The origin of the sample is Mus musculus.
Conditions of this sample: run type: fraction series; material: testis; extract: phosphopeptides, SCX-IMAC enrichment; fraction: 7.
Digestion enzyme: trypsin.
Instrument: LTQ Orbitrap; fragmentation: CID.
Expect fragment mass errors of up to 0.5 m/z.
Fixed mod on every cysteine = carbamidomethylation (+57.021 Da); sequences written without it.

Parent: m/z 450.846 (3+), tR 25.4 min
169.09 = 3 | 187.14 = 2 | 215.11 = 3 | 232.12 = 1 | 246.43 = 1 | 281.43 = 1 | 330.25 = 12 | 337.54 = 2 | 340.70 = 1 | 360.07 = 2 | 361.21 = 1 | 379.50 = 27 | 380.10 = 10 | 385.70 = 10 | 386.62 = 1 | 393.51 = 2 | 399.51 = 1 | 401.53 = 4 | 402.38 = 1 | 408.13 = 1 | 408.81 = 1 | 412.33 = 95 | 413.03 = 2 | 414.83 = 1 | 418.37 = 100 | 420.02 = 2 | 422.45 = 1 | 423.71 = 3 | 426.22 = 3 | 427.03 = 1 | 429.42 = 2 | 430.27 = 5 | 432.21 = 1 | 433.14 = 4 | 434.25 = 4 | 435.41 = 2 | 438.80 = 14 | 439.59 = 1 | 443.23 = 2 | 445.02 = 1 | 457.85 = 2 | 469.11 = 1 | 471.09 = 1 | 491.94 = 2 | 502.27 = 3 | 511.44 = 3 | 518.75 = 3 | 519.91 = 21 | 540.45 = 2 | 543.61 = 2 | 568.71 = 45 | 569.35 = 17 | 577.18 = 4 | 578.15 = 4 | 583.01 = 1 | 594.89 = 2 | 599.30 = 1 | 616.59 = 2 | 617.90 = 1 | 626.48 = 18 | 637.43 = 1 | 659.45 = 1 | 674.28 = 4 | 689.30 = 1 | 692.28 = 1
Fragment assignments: 330.25 y5++; 379.50 y9+++; 418.37 parent-H3PO4+++; 438.80 b8++; 511.44 b9-H3PO4++; 519.91 y9-H3PO4++; 568.71 y9++; 577.18 y10-H3PO4++; 626.48 y10++; 674.28 b6-H2O
Possible peptides:
1) VDGPRS(ph)PSY(ph)GR: 0.50
2) VDGPRS(ph)PS(ph)YGR: 0.45
Same sequence; the site is what is uncertain.
Taxon: Mus musculus | Precursor neutral mass: 1349.516 Da